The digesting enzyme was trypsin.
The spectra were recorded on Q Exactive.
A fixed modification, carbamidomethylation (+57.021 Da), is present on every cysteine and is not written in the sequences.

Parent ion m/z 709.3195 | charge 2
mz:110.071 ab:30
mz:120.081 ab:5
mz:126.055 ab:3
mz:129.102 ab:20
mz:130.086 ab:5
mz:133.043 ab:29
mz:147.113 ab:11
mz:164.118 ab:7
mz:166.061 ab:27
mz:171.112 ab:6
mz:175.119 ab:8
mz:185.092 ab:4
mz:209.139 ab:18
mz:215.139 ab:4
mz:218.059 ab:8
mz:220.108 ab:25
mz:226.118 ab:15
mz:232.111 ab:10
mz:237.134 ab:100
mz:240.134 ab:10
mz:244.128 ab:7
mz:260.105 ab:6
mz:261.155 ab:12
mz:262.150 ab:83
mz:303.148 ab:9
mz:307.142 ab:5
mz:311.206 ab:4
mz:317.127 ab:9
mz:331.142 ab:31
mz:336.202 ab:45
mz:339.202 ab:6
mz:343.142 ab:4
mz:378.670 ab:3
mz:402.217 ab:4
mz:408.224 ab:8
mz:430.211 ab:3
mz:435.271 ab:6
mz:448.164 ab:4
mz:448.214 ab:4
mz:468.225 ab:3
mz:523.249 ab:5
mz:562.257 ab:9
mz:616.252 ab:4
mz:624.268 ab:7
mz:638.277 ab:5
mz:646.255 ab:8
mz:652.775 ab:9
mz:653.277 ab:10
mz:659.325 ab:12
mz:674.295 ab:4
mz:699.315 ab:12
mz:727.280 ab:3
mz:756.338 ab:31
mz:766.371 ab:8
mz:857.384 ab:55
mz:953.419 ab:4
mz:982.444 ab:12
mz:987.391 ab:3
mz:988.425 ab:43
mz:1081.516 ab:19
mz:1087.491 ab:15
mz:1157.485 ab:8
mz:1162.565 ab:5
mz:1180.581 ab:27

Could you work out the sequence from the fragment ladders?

Precursor neutral mass is 1416.624 Da (m/z 709.3195, charge state 2+).

The y ions, taken from the C-terminus, build up from water plus a proton (19.018):
y1 175.119: +156.101 = R
y2 262.150: +87.031 = S
y? 448.214: +186.064 = possibly W, or A + D, or E + G (order not shown)
y? 562.257: +114.043 = N
y? 699.315: +137.058 = H
y? 756.338: +57.023 = G
y? 857.384: +101.046 = T
y? 988.425: +131.041 = M
y? 1087.491: +99.066 = V
Final y -> MH+: 330.14 = residues not identified by this step

The b ions, taken from the N-terminus, build up from a proton (1.007):
b2 171.112: +170.105 = possibly A + V, or G + L/I (order not shown)
b3 331.142: +160.030 = C(+57.02)
b4 430.211: +99.069 = V

Together the steps give {170.105}CVMTGHN{186.064}SR, with each open stretch written as its mass.

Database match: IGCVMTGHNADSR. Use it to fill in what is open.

The gap of 170.105 is IG, calculated 170.106.
The gap of 186.064 is AD, calculated 186.064.
Calculated mass 1416.624 Da; observed 1416.624 Da.

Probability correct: 99%
Assigned peaks:
175.12: y1
262.15: y2
448.21: y4
562.26: y5
699.32: y6
756.34: y7
378.67: y7²⁺
857.38: y8
988.43: y9
1087.49: y10
624.27: y11²⁺
652.78: y12²⁺
171.11: b2
331.14: b3
430.21: b4
303.15: a3
402.22: a4
317.13: internal GCV
448.16: internal GCVM
110.07: imm. H
133.04: imm. C(cam)
653.28: y12²⁺ isotope
Probably co-isolated: VHVVTDKDDFNK, charge 2, m/z 708.86; its peaks: y1 147.11, b2 237.13, y2 261.16, b3 336.20, y3 408.22, b4 435.27, y4 523.25, y5 638.28, y6 766.37, y8 982.44, y9 1081.52, y10 1180.58